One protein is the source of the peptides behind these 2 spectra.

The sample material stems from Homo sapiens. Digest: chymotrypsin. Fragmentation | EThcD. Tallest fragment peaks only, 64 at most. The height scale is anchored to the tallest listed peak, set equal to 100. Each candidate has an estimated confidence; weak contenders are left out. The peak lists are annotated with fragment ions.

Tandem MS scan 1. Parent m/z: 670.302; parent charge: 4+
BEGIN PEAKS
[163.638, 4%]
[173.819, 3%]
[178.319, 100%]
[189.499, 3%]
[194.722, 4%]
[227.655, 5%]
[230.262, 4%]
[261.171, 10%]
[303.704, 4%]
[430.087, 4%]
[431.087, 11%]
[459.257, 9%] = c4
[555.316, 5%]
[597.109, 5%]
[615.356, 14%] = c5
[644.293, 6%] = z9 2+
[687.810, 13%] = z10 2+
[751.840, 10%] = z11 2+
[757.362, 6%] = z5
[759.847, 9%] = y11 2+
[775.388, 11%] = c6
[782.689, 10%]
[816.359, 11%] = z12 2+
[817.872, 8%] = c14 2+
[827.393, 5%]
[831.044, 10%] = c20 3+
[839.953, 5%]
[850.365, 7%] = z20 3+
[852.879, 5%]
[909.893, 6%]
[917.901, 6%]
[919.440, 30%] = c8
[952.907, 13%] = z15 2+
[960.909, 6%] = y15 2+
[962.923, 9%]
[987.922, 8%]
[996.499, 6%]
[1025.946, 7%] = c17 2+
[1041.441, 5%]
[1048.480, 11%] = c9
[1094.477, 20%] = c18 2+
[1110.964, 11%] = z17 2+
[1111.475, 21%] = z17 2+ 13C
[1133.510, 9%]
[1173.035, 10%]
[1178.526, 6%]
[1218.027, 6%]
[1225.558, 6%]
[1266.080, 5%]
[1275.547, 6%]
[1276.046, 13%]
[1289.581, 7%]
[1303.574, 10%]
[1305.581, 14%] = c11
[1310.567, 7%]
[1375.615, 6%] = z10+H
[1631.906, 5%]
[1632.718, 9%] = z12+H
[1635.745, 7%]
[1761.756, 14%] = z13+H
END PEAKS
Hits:
- LDNVRC[+57.0215]SGEEQSLEQC[+57.0215]QHRFW - 0.99

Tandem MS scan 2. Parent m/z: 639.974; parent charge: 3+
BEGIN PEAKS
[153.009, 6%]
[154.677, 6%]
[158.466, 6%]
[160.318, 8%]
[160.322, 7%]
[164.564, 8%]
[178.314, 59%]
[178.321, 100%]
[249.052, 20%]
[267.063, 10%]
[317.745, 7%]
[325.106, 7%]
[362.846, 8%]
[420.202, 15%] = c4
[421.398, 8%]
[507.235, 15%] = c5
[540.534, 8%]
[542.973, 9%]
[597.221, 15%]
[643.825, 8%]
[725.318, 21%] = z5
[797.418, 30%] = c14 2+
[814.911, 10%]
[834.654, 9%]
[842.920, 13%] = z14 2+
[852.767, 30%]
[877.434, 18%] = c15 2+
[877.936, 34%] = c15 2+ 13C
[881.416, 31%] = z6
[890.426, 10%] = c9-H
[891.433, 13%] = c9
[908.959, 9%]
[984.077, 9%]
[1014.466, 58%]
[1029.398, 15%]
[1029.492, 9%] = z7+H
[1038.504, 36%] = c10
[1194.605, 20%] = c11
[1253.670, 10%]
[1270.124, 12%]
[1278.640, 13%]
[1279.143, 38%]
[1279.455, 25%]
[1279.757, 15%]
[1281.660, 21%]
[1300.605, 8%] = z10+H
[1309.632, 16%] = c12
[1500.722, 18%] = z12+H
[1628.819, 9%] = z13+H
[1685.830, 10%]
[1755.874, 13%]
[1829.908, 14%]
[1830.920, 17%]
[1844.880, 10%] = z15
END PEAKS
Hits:
- GC[+57.0215]GKSLSPSFRDRKC[+57.0215]Y - 0.99

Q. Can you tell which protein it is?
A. CD5 antigen-like (CD5L, O43866).

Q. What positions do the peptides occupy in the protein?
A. GCGKSLSPSFRDRKCY (286-301), LDNVRCSGEEQSLEQCQHRFW (310-330).

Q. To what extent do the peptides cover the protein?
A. 37 of 347 residues (11%).